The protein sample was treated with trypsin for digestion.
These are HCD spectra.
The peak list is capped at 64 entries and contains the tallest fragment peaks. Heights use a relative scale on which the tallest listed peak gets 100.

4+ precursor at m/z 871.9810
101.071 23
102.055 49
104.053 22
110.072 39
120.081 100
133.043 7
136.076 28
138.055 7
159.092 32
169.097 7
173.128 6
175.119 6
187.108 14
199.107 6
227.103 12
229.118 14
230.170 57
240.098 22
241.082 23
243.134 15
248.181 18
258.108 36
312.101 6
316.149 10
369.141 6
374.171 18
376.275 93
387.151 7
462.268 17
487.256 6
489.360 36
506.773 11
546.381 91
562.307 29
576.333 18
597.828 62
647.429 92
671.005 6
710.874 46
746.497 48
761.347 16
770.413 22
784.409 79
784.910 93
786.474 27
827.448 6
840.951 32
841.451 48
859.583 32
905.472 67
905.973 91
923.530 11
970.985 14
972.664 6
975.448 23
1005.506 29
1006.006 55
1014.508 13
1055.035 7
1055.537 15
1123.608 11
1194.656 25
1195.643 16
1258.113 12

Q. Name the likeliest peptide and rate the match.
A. (+229.16)-QFAPIHAEAPEFIEMSVEQEILVTGIK(+229.16)
Estimated confidence: secure

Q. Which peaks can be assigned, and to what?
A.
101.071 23 imm. Q
102.055 49 imm. E
104.053 22 imm. M
110.072 39 imm. H
120.081 100 imm. F
133.043 7 none
136.076 28 none
138.055 7 none
159.092 32 none
169.097 7 internal AP
173.128 6 none
175.119 6 none
187.108 14 internal SV
199.107 6 internal PE-28
227.103 12 internal PE
229.118 14 internal VE
230.170 57 intact tag
240.098 22 internal EQ-18
241.082 23 none
243.134 15 internal IE
248.181 18 none
258.108 36 internal EQ
312.101 6 none
316.149 10 internal SVE
369.141 6 internal EQE-18
374.171 18 internal PEF
376.275 93 y1
387.151 7 internal EQE
462.268 17 b6^2
487.256 6 internal PEFI
489.360 36 y2
506.773 11 none
546.381 91 y3
562.307 29 b8^2
576.333 18 b3
597.828 62 b9^2
647.429 92 y4
671.005 6 none
710.874 46 b11^2
746.497 48 y5
761.347 16 none
770.413 22 none
784.409 79 b12^2
784.910 93 b12^2 M+1
786.474 27 b5
827.448 6 none
840.951 32 b13^2
841.451 48 b13^2 M+1
859.583 32 y6
905.472 67 b14^2
905.973 91 b14^2 M+1
923.530 11 b6
970.985 14 b15^2
972.664 6 y7
975.448 23 none
1005.506 29 b16-18^2
1006.006 55 b16-18^2 M+1
1014.508 13 b16^2
1055.035 7 b17-18^2
1055.537 15 b17-17^2
1123.608 11 b8
1194.656 25 b9
1195.643 16 none
1258.113 12 none

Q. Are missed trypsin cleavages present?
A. No missed cleavages.

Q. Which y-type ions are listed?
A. y1, y2, y3, y4, y5, y6 and y7.

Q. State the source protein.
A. ATP synthase F(1) complex catalytic subunit beta, mitochondrial (Atp5f1b, P56480), residues 162 to 188.

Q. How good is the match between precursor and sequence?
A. Theory gives m/z 871.9755; the error is then +6.3 ppm.